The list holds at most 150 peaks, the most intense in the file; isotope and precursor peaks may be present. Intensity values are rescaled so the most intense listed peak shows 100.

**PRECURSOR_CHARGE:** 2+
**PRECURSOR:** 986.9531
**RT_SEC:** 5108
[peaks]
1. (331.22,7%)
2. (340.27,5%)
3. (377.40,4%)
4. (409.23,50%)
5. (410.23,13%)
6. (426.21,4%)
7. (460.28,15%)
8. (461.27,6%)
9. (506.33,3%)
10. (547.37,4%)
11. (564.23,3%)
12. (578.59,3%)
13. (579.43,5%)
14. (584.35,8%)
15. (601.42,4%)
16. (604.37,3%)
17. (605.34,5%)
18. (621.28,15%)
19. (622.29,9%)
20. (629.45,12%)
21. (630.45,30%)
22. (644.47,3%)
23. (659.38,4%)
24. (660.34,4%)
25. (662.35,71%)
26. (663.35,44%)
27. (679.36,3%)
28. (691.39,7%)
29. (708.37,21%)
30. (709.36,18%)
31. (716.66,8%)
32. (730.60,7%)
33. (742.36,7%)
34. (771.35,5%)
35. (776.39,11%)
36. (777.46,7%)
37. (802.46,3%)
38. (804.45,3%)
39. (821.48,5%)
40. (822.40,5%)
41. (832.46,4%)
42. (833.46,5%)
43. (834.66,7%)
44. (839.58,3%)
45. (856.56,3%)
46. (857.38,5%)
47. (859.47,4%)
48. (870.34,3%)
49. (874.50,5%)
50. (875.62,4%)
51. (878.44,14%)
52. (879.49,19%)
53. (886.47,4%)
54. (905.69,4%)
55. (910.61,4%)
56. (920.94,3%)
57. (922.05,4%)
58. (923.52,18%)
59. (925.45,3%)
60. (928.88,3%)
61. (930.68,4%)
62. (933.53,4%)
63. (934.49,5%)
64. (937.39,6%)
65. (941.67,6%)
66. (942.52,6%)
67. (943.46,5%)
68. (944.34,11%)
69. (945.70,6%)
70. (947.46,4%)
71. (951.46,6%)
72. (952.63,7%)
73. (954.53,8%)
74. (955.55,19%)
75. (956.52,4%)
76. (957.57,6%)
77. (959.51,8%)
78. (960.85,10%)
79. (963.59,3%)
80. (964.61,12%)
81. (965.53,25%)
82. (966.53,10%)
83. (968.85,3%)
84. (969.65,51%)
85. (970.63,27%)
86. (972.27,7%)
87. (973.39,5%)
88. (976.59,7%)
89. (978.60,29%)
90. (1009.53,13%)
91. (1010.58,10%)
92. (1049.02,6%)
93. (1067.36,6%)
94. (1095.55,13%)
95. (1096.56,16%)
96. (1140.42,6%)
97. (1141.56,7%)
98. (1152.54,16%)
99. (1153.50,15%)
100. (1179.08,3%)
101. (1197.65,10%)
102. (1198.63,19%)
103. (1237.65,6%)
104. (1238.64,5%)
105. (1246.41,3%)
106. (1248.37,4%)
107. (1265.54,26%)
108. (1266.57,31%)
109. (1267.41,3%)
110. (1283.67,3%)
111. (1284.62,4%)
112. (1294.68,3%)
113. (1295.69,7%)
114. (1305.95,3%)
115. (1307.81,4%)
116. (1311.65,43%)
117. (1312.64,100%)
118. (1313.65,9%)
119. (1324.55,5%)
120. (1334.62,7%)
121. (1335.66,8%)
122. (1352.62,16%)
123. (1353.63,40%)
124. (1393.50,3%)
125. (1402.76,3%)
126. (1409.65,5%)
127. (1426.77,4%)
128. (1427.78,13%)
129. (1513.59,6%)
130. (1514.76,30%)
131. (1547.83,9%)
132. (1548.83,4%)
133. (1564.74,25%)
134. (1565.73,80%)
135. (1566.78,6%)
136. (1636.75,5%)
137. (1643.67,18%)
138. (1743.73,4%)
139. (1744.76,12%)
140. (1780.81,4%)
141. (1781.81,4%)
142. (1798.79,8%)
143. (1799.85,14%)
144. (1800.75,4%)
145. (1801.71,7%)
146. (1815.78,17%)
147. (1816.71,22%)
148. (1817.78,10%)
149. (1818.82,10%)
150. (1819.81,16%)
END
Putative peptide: [TMT6plex]-TESDNGMMGLSPDAYR
Assignment confidence: 99%
Could also be: none
Modified residues: a TMT 6/10/11-plex tag on the N-terminus
Elemental formula: C78[13C]4H130N21[15N]O30S2
Precursor error: +2.4 ppm
Matched intensity: 29%
Bonds covered: 13 of 15
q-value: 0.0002
Protein match: SCL-interrupting locus protein (STIL, Q15468)
Taxon: Homo sapiens
Peaks accounted for:
331.22 → b1
409.23 → y3
410.23 → y3 13C
460.28 → b2
461.27 → b2 13C
506.33 → y4-H2O
547.37 → b3
604.37 → y5-NH3
621.28 → y5
662.35 → b4
691.39 → y6-NH3
708.37 → y6
776.39 → b5
804.45 → y7-NH3
821.48 → y7
833.46 → b6
878.44 → y8
947.46 → b7-NH3
964.61 → b7
1009.53 → y9
1010.58 → y9 13C
1095.55 → b8
1152.54 → b9
1197.65 → y11
1237.65 → a10
1265.54 → b10
1294.68 → y12-NH3
1311.65 → y12
1334.62 → b11-H2O
1335.66 → b11-NH3
1352.62 → b11
1409.65 → y13-NH3
1513.59 → y14
1564.74 → b13
1780.81 → b15-H2O
1798.79 → b15

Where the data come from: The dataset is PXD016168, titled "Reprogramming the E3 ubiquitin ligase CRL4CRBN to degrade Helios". Source organism: Homo sapiens. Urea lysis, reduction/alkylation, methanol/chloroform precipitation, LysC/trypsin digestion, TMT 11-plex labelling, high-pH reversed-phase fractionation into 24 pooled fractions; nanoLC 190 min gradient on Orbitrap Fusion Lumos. Sample details: run type: fraction series; strain: Jurkat; material: cells; health: T-cell acute lymphoblastic leukemia cell line; time: 4 hours; tmt channels: vehicle (DMSO) x3, ALV1 1 µM, ALV2 1 µM; fraction: 24. The protease used was trypsin. Spectra were recorded on Orbitrap Fusion Lumos using CID fragmentation. Fragment m/z values are accurate only to about 0.5.